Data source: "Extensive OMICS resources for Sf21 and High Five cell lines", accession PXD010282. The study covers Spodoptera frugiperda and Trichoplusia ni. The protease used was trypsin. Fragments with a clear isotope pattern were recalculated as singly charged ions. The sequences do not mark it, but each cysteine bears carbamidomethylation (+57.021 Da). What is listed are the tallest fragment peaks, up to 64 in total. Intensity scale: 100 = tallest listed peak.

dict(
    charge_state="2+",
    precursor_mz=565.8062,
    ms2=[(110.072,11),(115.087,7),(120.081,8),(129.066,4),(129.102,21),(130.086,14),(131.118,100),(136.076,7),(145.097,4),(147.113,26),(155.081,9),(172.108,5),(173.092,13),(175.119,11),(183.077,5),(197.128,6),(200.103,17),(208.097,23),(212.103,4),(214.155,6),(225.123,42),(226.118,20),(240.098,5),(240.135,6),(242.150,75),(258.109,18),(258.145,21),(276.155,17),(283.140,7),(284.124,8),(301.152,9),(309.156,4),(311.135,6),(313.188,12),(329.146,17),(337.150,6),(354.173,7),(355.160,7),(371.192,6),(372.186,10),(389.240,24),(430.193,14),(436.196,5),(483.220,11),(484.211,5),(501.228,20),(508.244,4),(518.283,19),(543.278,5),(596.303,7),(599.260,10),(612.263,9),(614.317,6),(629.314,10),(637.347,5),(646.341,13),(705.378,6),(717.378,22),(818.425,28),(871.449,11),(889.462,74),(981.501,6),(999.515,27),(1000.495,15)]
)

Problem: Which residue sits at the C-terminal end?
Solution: K (lysine).

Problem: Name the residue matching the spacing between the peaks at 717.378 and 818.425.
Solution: The spacing of 101.047 matches threonine (T), whose residue mass is 101.048.

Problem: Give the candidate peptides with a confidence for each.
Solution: LQATAQEIEK
Estimated confidence: confident

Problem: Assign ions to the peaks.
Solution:
147.11,y1 +K
276.16,y2 +E
389.24,y3 +I
518.28,y4 +E
646.34,y5 +Q
717.38,y6 +A
818.43,y7 +T
889.46,y8 +A
242.15,b2 +LQ
313.19,b3 +A
129.10,y1-H2O
130.09,y1-NH3
258.15,y2-H2O
629.31,y5-NH3
871.45,y8-H2O
999.52,y9-H2O
1000.50,y9-NH3
225.12,b2-NH3
596.30,b6-NH3
214.16,a2
145.10,int AT-CO
155.08,int AT-H2O
172.11,int QA-CO
173.09,int AT
200.10,int QA
240.10,int QE-H2O
258.11,int QE
283.14,int QAT-H2O
301.15,int QAT
311.14,int AQE-H2O
329.15,int AQE
371.19,int QEI
372.19,int QATA
430.19,int TAQE

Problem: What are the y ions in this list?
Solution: y1, y2, y3, y4, y5, y6, y7 and y8.

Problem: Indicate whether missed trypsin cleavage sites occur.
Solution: Count: 0.

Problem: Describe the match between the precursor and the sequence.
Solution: The m/z should be 565.8062 in theory, so the error is 0.0 ppm.

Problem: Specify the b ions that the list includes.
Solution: b2 and b3.